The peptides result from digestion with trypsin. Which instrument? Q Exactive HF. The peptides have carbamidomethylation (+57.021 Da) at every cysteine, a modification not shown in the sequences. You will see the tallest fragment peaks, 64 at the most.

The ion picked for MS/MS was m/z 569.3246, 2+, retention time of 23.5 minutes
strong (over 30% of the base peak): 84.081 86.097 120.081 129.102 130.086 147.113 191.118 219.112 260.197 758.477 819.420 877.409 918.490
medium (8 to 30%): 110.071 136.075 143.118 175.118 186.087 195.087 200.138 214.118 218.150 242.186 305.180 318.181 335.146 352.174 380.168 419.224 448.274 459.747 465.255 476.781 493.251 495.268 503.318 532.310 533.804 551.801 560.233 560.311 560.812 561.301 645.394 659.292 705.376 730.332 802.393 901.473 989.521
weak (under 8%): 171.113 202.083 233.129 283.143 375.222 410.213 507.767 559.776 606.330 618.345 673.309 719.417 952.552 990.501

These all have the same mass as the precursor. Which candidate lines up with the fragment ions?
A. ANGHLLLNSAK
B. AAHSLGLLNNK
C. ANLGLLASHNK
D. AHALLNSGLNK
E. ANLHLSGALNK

ANGHLLLNSAK, labeled A. In terms of matched b and y ions, the counts are 16 for A, 2 for B, 5 for C, 2 for D and 5 for E.

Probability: 99%
Fragment ions: 84.081: Imm-K-NH3; 86.097: Imm-L/I; 110.071: Imm-H; 129.102: y1-H2O; 130.086: y1-NH3; 147.113: y1; 186.087: b2; 200.138: y2-H2O; 218.150: y2; 305.180: y3; 352.174: a4; 380.168: b4; 419.224: y4; 448.274: y8(2+); 465.255: a5; 476.781: y9(2+); 493.251: b5; 532.310: y5; 533.804: y10(2+); 560.311: prec-H2O(2+); 560.812: prec-NH3(2+); 606.330: b6; 645.394: y6; 719.417: b7; 758.477: y7; 952.552: y9